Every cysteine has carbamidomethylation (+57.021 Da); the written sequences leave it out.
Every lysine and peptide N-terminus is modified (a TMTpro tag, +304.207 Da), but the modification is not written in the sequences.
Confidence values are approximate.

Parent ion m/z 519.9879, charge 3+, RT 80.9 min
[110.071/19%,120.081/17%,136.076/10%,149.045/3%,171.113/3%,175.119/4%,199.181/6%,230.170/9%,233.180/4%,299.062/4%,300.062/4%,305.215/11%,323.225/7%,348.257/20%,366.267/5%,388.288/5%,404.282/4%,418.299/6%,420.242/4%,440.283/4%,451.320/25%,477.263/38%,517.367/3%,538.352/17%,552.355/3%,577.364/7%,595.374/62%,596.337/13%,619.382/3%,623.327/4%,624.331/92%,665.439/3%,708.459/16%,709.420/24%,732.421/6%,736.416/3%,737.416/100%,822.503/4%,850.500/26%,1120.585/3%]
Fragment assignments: {"y1 +K": 451.320, "y2 +S": 538.352, "y3 +G": 595.374, "y4 +I": 708.459, "b2 +GD": 477.263, "b3 +F": 624.331, "b4 +I": 737.416, "b5 +I": 850.500, "y3-H2O": 577.364, "a3": 596.337, "a4": 709.420, "a5": 822.503, "int IG": 171.113, "imm. F": 120.081, "whole tag": 305.215}
Assignment: GDFIIIGSK, almost certain, 99%
Mods: only the fixed ones | Chemical formula: C60[13C]14H122N12[15N]4O19 | Calculated monoisotopic mass: 1556.9423 Da | Precursor mass error: -0.3 ppm | Matched intensity: 76% | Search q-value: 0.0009 | Source protein: Acylglycerol kinase, mitochondrial (Agk, D3Z9L0) | Residues: 411-419 | Residues whose order the peaks leave open: G1-D2

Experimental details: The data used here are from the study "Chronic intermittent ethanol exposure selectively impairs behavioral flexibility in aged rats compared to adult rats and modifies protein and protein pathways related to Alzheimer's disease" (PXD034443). Sample species: Rattus norvegicus. Digestion protease: trypsin. Data acquired on Q Exactive HF.